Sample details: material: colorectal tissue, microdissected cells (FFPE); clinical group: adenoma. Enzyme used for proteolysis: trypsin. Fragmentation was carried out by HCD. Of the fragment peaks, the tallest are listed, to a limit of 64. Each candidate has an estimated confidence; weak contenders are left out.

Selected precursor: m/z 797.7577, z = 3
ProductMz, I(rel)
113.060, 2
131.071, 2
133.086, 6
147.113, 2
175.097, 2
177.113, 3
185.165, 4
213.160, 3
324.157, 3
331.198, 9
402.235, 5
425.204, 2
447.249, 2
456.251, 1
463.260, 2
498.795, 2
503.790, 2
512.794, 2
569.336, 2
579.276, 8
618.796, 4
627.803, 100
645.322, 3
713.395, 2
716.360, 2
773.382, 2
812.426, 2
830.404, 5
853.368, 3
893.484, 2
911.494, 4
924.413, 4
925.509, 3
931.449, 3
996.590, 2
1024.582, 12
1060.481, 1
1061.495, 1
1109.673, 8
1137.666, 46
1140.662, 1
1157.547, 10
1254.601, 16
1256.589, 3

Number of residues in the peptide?
25 residues.

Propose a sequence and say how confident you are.
#1 VLSAARDPTLLPPETGGAGGEAPSK	99%

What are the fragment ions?
y1+ 147.113, a2+ 185.165, b2+ 213.160, internal-PPE 324.157, y3+ 331.198, y4+ 402.235, internal-PPET 425.204, b9-H2O++ 447.249, b9++ 456.251, b10-H2O++ 503.790, b10++ 512.794, b11++ 569.336, y13++ 579.276, y14-H2O++ 618.796, y14++ 627.803, y7+ 645.322, b7+ 713.395, y8+ 716.360, y9+ 773.382, y10+ 830.404, b9-H2O+ 893.484, b9+ 911.494, y11+ 931.449, a10+ 996.590, b10+ 1024.582, a11+ 1109.673, b11+ 1137.666, y13+ 1157.547, y14+ 1254.601

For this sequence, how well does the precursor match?
Against the calculated m/z of 797.7553, the error is +3.0 ppm.